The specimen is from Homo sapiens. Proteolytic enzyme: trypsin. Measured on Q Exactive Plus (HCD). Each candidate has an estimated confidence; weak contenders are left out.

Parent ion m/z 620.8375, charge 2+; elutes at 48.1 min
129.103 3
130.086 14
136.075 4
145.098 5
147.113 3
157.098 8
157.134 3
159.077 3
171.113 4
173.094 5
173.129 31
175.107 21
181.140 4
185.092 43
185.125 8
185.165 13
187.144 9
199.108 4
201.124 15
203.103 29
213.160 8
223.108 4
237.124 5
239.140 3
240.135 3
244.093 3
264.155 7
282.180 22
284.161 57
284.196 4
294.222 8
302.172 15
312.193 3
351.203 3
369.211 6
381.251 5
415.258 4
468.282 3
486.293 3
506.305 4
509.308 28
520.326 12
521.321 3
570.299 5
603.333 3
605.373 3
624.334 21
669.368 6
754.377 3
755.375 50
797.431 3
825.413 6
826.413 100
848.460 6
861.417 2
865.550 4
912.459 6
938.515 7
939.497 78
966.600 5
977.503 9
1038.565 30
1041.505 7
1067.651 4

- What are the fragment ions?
  185.125 y1 +R(+10); 282.180 y2 +P; 381.251 y3 +V; 509.308 y4 +Q; 624.334 y5 +D; 755.375 y6 +M; 826.413 y7 +A; 939.497 y8 +L; 1038.565 y9 +V; 203.103 b2 +TT; 302.172 b3 +V; 415.258 b4 +L; 486.293 b5 +A; 185.092 b2-H2O; 284.161 b3-H2O; 468.282 b5-H2O; 175.107 a2; 173.129 TV-CO internal; 185.165 VL-CO internal; 201.124 TV internal; 213.160 VL internal; 244.093 DQ internal; 284.196 VLA internal

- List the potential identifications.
  TTVLAMDQVPR(+10)
Probability correct: 99%
Other possibilities: -

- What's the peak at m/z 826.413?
  What appears at m/z 826.413 is y7, namely the last 7 residues (AMDQVPR), charge 1+.

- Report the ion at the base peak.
  The annotation at m/z 826.413 is y7, which stands for the last 7 residues (AMDQVPR), charge 1+.